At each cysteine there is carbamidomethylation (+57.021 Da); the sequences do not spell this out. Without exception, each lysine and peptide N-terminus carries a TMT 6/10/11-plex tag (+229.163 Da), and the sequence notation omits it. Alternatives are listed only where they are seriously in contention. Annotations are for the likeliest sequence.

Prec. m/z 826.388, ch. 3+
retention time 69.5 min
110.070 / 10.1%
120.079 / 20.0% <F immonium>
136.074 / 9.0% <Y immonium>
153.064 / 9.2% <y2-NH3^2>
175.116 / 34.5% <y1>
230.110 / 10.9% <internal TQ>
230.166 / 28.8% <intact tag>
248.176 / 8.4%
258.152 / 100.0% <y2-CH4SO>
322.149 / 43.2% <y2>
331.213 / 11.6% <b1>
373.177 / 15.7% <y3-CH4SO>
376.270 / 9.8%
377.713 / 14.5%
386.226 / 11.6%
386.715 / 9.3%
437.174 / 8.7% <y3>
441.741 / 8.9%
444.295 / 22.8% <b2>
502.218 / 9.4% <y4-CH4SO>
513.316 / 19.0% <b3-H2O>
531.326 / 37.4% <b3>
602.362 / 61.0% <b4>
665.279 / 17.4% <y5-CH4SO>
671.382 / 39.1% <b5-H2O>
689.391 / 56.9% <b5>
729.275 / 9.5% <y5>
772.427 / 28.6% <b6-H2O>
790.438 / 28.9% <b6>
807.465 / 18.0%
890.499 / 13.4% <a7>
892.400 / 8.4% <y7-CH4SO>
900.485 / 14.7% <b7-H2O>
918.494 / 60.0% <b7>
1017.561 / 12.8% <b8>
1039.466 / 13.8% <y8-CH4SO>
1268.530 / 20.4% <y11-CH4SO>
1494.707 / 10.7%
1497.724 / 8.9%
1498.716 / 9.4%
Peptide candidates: {"TISASTQVQGGDFNLYEN(+0.98)M(+15.99)R": "99%"}
Mods: deamidation on N18 and oxidation on M19
Molecular formula: C102[13C]4H166N27[15N]O38S
Calculated monoisotopic mass: 2476.1743 Da
Intensity explained: 86%
Bond coverage: 12 of 19
From protein: Dihydropyrimidinase-related protein 5 (Dpysl5, Q9EQF6)
Location: 412-431
Protein's organism: Mus musculus

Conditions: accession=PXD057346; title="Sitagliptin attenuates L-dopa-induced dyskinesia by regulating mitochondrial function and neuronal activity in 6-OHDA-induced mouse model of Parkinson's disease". This one is from Mus musculus. Conditions of this sample: run type: fraction series; material: striatum; mixed conditions: vehicle + L-dopa and sitagliptin + L-dopa; fraction: fraction 11. Proteolysis was carried out with trypsin. MS/MS on Orbitrap Exploris 240, fragmentation by HCD.